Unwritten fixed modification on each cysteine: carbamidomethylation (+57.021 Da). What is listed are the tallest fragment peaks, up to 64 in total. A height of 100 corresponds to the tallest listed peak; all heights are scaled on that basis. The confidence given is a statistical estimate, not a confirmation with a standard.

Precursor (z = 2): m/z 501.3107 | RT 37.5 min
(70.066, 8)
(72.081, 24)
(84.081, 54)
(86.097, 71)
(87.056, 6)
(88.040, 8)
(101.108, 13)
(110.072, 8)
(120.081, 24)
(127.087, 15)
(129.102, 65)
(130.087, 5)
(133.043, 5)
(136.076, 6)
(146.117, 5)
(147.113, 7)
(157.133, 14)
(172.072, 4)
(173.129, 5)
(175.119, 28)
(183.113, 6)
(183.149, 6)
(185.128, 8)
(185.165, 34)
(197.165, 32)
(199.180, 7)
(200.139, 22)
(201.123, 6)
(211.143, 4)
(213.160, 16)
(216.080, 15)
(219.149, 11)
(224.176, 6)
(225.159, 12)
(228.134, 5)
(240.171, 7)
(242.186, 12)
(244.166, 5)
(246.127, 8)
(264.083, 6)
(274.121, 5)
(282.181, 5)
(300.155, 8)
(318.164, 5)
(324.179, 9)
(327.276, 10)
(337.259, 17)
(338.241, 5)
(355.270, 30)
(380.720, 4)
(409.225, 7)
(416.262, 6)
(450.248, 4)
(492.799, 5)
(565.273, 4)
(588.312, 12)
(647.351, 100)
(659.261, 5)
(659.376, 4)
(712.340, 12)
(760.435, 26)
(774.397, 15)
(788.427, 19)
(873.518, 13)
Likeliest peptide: KLIPLFDR (prob. 95%)
PTMs: none
Formula: C48H80N12O11
Theoretical neutral mass: 1000.6070 Da
Matched intensity: 50%
Bond coverage: 4 of 7
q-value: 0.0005
Taxon: Psylliodes chrysocephalus
Precursor neutral mass: 1000.607 Da
Residues whose order the peaks leave open: P4-D7
Fragment matches:
70.07	Imm-P
84.08	Imm-K-NH3
86.10	Imm-L/I
88.04	Imm-D
101.11	a1
120.08	Imm-F
175.12	y1
183.15	int IP-CO
211.14	int IP
224.18	b2-H2O
225.16	b2-NH3
242.19	b2
324.18	y5(2+)
327.28	a3
337.26	b3-H2O
338.24	b3-NH3
355.27	b3
380.72	y6(2+)
492.80	precursor-NH3(2+)
647.35	y5
760.44	y6
873.52	y7

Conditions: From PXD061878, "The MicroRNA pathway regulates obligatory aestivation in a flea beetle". The sample was sourced from Psylliodes chrysocephalus. The study asks whether the microRNA pathway regulates obligatory summer dormancy (aestivation) in the cabbage stem flea beetle. Female adults fed dsRNA against Dicer-1 and Drosha, or control dsRNA against GFP, were sampled before aestivation (5 days) and during aestivation (15 days), with controls also at 30 days. Whole-body proteomes were compared by label-free quantification. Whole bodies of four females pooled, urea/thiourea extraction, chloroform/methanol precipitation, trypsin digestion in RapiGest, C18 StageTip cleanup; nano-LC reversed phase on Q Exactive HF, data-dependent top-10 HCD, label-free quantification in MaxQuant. Recorded for this sample: material: whole body, adult females (pool of 4). Enzymatic digestion was performed using trypsin. Frag. method: HCD.